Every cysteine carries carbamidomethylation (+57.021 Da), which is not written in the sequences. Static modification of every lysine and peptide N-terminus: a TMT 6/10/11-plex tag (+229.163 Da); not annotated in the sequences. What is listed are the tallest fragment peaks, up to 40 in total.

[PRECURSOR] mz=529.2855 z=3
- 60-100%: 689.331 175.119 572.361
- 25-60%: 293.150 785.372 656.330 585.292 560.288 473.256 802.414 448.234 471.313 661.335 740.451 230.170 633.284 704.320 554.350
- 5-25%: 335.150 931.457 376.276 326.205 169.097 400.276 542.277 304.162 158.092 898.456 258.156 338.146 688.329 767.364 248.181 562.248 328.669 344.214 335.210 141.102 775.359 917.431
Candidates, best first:
  AVATPAAAAAEEER [99%]
Formula: C64[13C]4H113N18[15N]O24
Theoretical neutral mass: 1584.8310 Da
Mass error: +2.3 ppm
Bonds covered: 11 of 13
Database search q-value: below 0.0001
Stretches of unproven order: A1-V2
Peak identities: y1-NH3 = 158.092 | y1 = 175.119 | cleaved tag = 230.170 | y2 = 304.162 | b2 = 400.276 | b3 = 471.313 | b4-H2O = 554.350 | y4 = 562.248 | b4 = 572.361 | y5 = 633.284 | y6 = 704.320 | b6 = 740.451 | y7 = 775.359 | y9 = 917.431
Looks chimeric with: NESELEAHLCR (3+), giving y2 = 335.150 | y3 = 448.234 | b2 = 473.256 | b3 = 560.288 | y4 = 585.292 | y5 = 656.330 | b4 = 689.331 | y6 = 785.372 | b5 = 802.414 | y7 = 898.456 | b6 = 931.457

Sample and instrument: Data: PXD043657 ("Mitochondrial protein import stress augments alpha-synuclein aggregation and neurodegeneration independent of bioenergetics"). Source organism: Mus musculus. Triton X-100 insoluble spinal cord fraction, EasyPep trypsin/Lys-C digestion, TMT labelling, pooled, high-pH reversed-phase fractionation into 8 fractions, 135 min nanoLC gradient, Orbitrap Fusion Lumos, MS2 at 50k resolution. Recorded for this sample: material: spinal cord, Triton X-100 insoluble fraction; extract: 0.5% Triton X-100 insoluble fraction. Digest: trypsin. Instrument: Orbitrap Fusion Lumos.